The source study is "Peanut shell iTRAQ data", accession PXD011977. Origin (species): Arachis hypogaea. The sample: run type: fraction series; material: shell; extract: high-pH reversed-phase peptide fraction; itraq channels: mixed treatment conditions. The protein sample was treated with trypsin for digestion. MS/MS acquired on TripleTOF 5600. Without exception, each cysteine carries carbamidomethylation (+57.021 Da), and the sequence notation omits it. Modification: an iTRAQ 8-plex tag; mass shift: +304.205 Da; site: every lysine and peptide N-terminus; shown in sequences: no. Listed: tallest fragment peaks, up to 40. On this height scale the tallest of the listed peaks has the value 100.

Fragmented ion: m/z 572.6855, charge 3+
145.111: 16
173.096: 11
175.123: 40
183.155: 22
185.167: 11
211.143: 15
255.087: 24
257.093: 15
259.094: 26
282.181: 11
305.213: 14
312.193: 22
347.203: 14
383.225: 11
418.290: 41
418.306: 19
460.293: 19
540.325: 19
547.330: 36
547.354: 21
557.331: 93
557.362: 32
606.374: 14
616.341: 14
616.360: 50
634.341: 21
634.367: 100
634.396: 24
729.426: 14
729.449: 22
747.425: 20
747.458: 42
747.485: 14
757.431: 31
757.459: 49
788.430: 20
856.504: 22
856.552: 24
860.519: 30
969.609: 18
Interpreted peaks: y3+ = 347.20, y4+ = 460.29, y5+ = 557.33, y7+ = 757.46, y9+ = 969.61, b1+ = 418.29, b2+ = 547.33, b3+ = 634.37, b4+ = 747.46, b3-H2O+ = 616.36, b4-H2O+ = 729.45, a3+ = 606.37, int(LP) = 211.14, int(PLT) = 312.19, int(PLTA) = 383.23, whole tag = 305.21
Putative peptide: IESILVSLPLTAR (99%)
Modifications: only the fixed ones | Elemental formula: C71[13C]7H138N19[15N]O22 | Monoisotopic mass: 1715.0500 Da | Precursor error: -8.9 ppm | Share of listed intensity explained: 53% | Bonds covered: 8 of 12 | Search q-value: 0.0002 | Protein match: coproporphyrinogen oxidase (Ahy_B07g088937, A0A444YFW7) | Organism: Arachis hypogaea | Precursor neutral mass: 1715.035 Da | Residues whose order the peaks leave open: L5-V6, S7-L8, T11-R13